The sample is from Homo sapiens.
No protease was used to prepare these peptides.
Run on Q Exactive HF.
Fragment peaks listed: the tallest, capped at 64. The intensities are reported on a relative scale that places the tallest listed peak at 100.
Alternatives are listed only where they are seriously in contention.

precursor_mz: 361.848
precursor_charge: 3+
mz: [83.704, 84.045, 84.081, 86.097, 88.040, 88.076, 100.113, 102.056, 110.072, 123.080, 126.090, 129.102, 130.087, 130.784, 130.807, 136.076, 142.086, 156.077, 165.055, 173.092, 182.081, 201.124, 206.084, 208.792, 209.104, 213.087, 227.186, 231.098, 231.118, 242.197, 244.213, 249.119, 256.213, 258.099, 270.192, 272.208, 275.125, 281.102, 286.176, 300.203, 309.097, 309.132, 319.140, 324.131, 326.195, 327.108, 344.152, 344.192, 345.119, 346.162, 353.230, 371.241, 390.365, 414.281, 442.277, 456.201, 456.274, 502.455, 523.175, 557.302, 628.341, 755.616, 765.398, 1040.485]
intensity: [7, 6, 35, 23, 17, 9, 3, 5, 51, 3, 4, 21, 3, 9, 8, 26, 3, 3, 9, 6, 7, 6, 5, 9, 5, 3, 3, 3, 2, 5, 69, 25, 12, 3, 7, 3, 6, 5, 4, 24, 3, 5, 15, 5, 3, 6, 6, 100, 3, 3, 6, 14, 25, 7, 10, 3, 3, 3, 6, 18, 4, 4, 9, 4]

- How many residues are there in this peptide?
  A total of 9 residues.

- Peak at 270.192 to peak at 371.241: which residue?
  For a gap of 101.049, the match is threonine (T), with residue mass 101.048.

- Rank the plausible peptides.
  RLTADAHHY
Match confidence: 99%

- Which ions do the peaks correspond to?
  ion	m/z
L/I immonium	86.097
D immonium	88.040
H immonium	110.072
Y immonium	136.076
y(1)	182.081
a(2)	242.197
b(2)	270.192
int. LTA	286.176
y(2)	319.140
int. DAH	324.131
int. AHH	346.162
b(3)-H2O	353.230
b(3)	371.241
a(4)	414.281
b(4)	442.277
y(3)	456.201
b(5)	557.302
b(6)	628.341
b(7)	765.398

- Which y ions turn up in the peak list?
  y1, y2 and y3.

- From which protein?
  Tyrosine-protein kinase JAK1 (JAK1, P23458), residues 414 to 422 (shared; other genes: 1).

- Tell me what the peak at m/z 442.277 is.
  The signal at m/z 442.277 corresponds to b(4), namely the first 4 residues (RLTA), charge 1+.

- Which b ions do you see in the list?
  b2, b3, b4, b5, b6 and b7.